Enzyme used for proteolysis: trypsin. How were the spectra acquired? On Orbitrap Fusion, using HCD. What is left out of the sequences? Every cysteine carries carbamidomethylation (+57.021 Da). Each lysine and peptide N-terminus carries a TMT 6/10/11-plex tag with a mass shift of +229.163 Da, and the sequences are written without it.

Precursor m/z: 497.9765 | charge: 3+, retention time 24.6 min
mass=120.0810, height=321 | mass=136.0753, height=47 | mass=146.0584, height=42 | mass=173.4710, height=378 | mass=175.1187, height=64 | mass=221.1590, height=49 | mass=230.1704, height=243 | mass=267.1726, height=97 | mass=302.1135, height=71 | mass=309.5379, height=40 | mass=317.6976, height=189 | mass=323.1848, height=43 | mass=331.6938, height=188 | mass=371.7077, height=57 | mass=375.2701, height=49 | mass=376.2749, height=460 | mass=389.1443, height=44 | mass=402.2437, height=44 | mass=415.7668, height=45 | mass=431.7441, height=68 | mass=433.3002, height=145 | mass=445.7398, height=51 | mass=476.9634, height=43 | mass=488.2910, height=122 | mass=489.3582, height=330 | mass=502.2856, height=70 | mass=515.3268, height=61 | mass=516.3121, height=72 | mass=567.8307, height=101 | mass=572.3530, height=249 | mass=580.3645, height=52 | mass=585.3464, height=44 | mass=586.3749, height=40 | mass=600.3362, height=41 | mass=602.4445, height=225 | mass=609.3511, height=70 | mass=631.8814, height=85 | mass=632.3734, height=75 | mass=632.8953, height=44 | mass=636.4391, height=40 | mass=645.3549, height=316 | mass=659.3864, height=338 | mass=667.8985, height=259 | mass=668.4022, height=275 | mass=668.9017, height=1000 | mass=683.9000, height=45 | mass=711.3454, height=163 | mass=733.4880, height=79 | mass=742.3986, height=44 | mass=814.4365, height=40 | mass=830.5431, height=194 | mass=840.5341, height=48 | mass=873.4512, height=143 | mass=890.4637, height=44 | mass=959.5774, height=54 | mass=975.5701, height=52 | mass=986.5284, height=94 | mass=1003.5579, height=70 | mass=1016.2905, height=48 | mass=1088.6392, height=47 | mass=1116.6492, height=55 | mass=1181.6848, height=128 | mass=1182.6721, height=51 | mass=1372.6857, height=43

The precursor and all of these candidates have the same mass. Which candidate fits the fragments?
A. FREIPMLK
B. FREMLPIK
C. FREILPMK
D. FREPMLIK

Candidate D, FREPMLIK. Tally of matched b and y ions: 10 for A, 10 for B, 7 for C and 14 for D.

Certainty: confident, 99%
Peak assignments: {"120.08": "Imm-F", "230.17": "cleaved tag", "267.17": "b2 2+", "323.18": "b3-NH3 2+", "331.69": "b3 2+", "371.71": "b4-NH3 2+", "376.27": "y1", "415.77": "y5 2+", "445.74": "b5 2+", "489.36": "y2", "502.29": "b6 2+", "515.33": "b2-H2O", "516.31": "b2-NH3", "602.44": "y3", "645.35": "b3-NH3", "733.49": "y4", "742.40": "b4-NH3", "830.54": "y5", "873.45": "b5-NH3", "890.46": "b5", "959.58": "y6", "986.53": "b6-NH3", "1003.56": "b6", "1088.64": "a7", "1116.65": "b7"}